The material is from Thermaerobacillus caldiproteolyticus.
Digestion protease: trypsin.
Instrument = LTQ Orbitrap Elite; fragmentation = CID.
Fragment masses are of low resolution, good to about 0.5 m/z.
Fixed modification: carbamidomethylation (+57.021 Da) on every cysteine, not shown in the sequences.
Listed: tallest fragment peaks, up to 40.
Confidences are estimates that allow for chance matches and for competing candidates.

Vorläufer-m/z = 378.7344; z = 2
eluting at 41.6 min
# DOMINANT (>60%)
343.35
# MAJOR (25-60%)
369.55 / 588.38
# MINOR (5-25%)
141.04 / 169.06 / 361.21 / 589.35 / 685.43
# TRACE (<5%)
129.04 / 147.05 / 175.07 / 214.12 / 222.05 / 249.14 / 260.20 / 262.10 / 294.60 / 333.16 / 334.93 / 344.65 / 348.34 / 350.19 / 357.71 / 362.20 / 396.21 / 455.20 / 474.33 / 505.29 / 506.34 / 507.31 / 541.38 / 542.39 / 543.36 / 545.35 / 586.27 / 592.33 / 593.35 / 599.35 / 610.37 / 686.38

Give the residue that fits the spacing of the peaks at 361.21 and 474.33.
Gap: 113.12 | Match: leucine or isoleucine (L/I) | Residue mass: 113.08

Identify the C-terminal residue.
Lysine (K).

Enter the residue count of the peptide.
Number of residues: 7.

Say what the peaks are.
m/z 147.05: y1
m/z 361.21: y3
m/z 474.33: y4
m/z 588.38: y5
m/z 685.43: y6
m/z 343.35: y6²⁺
m/z 169.06: b2
m/z 129.04: y1-H2O
m/z 592.33: b6-H2O
m/z 141.04: a2
m/z 369.55: prec-H2O²⁺
m/z 362.20: y3+i
m/z 589.35: y5+i
m/z 686.38: y6+i

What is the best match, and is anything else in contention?
  APNITIK (confidence 99%)

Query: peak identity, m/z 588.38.
The annotation at m/z 588.38 is y5, which stands for the last 5 residues (NITIK), charge 1+.

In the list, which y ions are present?
y1, y3, y4, y5 and y6.